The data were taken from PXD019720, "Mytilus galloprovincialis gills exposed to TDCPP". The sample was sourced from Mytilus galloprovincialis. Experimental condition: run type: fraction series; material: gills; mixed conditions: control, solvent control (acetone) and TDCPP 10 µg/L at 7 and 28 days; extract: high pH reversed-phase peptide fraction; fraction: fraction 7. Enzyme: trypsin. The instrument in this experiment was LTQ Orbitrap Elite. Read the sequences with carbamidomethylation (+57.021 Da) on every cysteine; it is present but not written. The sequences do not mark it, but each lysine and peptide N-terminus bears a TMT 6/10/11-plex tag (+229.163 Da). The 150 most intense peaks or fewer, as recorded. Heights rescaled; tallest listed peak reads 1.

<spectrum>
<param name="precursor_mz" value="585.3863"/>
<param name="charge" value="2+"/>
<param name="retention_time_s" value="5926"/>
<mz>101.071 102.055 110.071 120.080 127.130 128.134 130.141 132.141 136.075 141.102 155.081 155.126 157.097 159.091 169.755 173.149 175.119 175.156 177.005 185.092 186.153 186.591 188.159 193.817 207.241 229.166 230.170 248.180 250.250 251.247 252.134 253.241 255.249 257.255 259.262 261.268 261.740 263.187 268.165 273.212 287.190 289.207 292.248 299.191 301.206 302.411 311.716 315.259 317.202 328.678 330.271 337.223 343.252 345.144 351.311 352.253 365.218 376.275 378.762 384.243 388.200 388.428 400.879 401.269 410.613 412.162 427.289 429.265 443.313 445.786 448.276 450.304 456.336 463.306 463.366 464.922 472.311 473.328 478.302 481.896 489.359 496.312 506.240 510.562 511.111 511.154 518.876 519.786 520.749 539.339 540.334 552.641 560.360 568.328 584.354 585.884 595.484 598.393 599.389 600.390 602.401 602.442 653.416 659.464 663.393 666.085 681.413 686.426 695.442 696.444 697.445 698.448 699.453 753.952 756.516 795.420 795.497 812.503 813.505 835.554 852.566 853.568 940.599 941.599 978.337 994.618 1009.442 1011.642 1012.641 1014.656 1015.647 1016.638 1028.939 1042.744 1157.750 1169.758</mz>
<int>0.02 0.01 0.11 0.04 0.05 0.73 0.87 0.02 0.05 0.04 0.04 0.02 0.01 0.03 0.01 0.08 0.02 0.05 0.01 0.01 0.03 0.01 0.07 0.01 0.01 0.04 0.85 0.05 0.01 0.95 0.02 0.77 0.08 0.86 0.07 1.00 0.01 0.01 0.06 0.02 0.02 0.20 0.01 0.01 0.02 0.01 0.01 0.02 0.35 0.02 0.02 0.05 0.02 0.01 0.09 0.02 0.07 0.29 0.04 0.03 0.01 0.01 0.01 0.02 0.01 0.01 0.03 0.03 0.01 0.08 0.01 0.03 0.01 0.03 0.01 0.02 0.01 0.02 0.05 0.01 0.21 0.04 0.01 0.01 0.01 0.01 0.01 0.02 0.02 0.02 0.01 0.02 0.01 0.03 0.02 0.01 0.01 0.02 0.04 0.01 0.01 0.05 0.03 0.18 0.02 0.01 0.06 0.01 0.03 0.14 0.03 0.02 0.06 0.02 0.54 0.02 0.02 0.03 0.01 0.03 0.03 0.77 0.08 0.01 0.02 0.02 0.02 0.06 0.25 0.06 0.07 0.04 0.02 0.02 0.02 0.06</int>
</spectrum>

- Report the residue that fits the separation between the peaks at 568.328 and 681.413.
  It works out to 113.085, which fits leucine or isoleucine (L/I) (residue mass 113.084).

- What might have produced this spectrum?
  1. SPPGLLK (99%)

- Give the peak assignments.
  tag reporter	130.141
intact tag	230.170
y6+	853.568
tag reporter	128.134
y5+	756.516
b1+	317.202
y1+	376.275
y2+	489.359
a1+	289.207
y4+	659.464
int PPGL	365.218
parent+	1169.758
b5+	681.413
int PGL	268.165
int PPGLL	478.302
y3+	602.442
tag reporter	127.130
y5++	378.762
a5+	653.416
y6++	427.289
b4+	568.328
int PPG	252.134
a4+	540.334

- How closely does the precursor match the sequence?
  Referenced to the computed m/z of 585.3865, the error is -0.4 ppm.